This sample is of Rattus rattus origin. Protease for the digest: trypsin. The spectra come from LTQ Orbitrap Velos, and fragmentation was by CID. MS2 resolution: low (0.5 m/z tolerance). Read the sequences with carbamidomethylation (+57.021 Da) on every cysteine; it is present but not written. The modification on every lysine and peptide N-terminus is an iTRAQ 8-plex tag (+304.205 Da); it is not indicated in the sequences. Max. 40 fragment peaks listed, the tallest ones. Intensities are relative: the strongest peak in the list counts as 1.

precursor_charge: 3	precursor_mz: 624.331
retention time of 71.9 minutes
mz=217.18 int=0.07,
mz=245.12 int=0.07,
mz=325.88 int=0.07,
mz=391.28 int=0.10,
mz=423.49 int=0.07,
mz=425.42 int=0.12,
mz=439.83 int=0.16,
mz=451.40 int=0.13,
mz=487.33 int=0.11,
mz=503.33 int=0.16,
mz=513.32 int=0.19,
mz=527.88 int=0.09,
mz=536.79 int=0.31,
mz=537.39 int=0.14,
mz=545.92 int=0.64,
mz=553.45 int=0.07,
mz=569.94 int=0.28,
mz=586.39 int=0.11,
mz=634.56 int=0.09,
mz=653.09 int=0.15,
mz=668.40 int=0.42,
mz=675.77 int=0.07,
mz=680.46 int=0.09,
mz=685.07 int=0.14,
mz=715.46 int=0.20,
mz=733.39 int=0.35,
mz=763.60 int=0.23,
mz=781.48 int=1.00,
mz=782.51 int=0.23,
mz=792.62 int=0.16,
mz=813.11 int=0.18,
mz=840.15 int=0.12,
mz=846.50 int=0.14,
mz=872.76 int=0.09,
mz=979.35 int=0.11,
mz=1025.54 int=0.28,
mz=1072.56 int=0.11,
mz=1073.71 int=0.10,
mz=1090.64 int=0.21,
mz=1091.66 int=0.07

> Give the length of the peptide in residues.
13 residues.

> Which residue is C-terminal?
It is arginine (R).

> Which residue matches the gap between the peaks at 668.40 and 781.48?
The two peaks differ by 113.08; this matches leucine or isoleucine (L/I), residue mass 113.08.

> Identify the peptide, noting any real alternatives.
* TM[Oxidation]DLPFLETNTLR, probability 99%

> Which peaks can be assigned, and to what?
781.48 -> b4; 545.92 -> y9²⁺; 668.40 -> b3; 733.39 -> y6 or y12²⁺; 536.79 -> y9-H2O²⁺; 1025.54 -> b6; 569.94 -> b7²⁺; 782.51 -> b4 13C; 1090.64 -> y9; 513.32 -> b6²⁺; 439.83 -> b5²⁺; 792.62 -> b11²⁺; 503.33 -> y4; 846.50 -> y7; 685.07 -> b9²⁺; 840.15 -> b12-H2O²⁺; 586.39 -> y5-H2O; 391.28 -> b4²⁺; 634.56 -> b8²⁺; 553.45 -> b2; 675.77 -> b9-H2O²⁺; 1091.66 -> y9 13C

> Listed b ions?
b2, b3, b4, b5, b6, b7, b8, b9 and b11.

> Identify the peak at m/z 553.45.
m/z 553.45 is assigned as b2, that is, the first 2 residues (TM), charge 1+.

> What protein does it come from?
1-phosphatidylinositol 4,5-bisphosphate phosphodiesterase gamma-1 (Plcg1, P10686, Rattus norvegicus), residues 227 to 239.

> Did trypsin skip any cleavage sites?
None present.